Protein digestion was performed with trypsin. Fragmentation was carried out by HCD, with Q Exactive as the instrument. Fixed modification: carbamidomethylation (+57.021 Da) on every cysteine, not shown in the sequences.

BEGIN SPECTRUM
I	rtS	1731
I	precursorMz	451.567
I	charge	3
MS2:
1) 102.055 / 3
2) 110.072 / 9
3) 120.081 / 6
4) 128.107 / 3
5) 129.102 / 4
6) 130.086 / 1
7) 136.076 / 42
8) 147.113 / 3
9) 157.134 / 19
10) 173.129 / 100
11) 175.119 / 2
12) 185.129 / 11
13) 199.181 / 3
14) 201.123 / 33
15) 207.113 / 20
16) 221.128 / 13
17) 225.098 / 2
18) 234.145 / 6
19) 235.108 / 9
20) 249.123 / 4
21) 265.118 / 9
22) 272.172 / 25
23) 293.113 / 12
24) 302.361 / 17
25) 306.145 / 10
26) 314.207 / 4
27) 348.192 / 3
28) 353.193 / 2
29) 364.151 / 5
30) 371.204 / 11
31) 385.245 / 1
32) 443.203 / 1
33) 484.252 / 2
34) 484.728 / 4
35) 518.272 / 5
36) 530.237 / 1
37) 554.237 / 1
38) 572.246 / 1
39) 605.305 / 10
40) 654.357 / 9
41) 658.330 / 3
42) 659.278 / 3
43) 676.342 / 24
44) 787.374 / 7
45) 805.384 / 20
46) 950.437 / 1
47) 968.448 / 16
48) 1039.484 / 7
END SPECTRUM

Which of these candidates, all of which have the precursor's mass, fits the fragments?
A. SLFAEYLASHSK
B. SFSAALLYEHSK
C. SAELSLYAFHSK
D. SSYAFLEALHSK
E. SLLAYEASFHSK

E

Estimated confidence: confident
What each peak is:
- y1, 147.113
- y2, 234.145
- y3, 371.204
- y4, 518.272
- y5, 605.305
- y6, 676.342
- y7, 805.384
- y8, 968.448
- y8^2, 484.728
- y9, 1039.484
- b2, 201.123
- b3, 314.207
- b4, 385.245
- y1-H2O, 129.102
- y1-NH3, 130.086
- y3-H2O, 353.193
- y6-H2O, 658.330
- y7-H2O, 787.374
- y8-H2O, 950.437
- a2, 173.129
- internal-LA-CO, 157.134
- internal-LA, 185.129
- internal-AY-CO, 207.113
- internal-HS, 225.098
- internal-AY, 235.108
- internal-YE-CO, 265.118
- internal-YE, 293.113
- internal-ASF, 306.145
- internal-LAY, 348.192
- internal-AYE, 364.151
- internal-ASFH, 443.203
- imm(E), 102.055
- imm(H), 110.072
- imm(F), 120.081
- imm(Y), 136.076